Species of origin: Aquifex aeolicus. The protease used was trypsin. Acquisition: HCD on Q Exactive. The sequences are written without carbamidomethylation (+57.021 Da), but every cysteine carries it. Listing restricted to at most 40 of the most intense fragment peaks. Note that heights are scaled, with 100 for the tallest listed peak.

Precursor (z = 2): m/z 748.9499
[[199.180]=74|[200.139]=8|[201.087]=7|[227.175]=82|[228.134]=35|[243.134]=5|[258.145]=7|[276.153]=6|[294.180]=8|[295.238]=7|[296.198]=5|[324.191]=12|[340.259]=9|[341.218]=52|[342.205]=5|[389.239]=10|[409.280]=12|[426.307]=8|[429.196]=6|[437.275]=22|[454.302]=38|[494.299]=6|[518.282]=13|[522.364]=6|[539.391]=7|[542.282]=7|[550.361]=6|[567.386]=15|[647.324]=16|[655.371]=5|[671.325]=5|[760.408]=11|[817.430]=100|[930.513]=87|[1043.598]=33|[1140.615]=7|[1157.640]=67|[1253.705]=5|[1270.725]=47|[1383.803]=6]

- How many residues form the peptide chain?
  Peptide length = 13 residues.

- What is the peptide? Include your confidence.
  ILINLLGLEELEK (confidence 0.99)

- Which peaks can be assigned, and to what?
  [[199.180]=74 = a2|[200.139]=8 = IN-CO internal|[201.087]=7 = unknown|[227.175]=82 = b2|[228.134]=35 = IN internal|[243.134]=5 = LE internal|[258.145]=7 = y2-H2O|[276.153]=6 = y2|[294.180]=8 = unknown|[295.238]=7 = unknown|[296.198]=5 = unknown|[324.191]=12 = unknown|[340.259]=9 = b3|[341.218]=52 = LIN internal|[342.205]=5 = unknown|[389.239]=10 = y3|[409.280]=12 = unknown|[426.307]=8 = a4|[429.196]=6 = GLEE internal|[437.275]=22 = b4-NH3|[454.302]=38 = b4|[494.299]=6 = unknown|[518.282]=13 = y4|[522.364]=6 = unknown|[539.391]=7 = a5|[542.282]=7 = unknown|[550.361]=6 = b5-NH3|[567.386]=15 = b5|[647.324]=16 = y5|[655.371]=5 = unknown|[671.325]=5 = unknown|[760.408]=11 = y6|[817.430]=100 = y7|[930.513]=87 = y8|[1043.598]=33 = y9|[1140.615]=7 = y10-NH3|[1157.640]=67 = y10|[1253.705]=5 = y11-NH3|[1270.725]=47 = y11|[1383.803]=6 = y12]

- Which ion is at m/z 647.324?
  The m/z 647.324 peak is y5, meaning the last 5 residues (EELEK), charge 1+.

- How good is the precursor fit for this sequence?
  m/z calculated: 748.9503. Resulting error: -0.6 ppm.

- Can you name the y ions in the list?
  y2, y3, y4, y5, y6, y7, y8, y9, y10, y11 and y12.